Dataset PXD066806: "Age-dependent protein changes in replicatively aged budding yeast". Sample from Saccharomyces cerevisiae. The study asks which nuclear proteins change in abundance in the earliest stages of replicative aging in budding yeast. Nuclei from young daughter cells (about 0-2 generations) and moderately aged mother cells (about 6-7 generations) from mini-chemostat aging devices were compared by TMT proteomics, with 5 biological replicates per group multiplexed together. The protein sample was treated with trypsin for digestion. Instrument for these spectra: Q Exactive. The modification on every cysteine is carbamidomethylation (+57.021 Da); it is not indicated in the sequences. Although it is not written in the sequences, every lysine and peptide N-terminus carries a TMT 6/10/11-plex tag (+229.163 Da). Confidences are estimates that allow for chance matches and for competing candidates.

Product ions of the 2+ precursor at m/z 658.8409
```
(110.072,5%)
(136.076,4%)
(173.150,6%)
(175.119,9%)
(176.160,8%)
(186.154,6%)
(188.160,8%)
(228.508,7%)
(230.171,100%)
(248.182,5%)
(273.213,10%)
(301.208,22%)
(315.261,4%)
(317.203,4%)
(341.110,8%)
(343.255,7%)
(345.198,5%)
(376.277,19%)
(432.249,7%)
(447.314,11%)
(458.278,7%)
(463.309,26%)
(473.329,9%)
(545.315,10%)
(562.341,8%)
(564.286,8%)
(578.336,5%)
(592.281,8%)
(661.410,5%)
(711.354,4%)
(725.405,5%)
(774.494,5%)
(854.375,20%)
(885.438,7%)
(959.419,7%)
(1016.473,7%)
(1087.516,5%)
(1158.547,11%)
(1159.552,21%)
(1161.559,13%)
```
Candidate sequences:
* AMCFDSK (confidence 0.99)
Molecular formula: C51[13C]8H95N11[15N]2O16S2; Calculated monoisotopic mass: 1315.6670 Da; Matched intensity: 55%; Protein match: WD repeat-containing protein JIP5 (JIP5, Q06214); Protein's organism: Saccharomyces cerevisiae; Precursor neutral mass: 1315.667 Da
Matched peaks: 230.17 (intact tag) | 273.21 (a1) | 301.21 (b1) | 376.28 (y1) | 432.25 (b2) | 463.31 (y2) | 564.29 (a3) | 578.34 (y3) | 592.28 (b3) | 725.41 (y4) | 854.38 (b5) | 885.44 (y5) | 1016.47 (y6)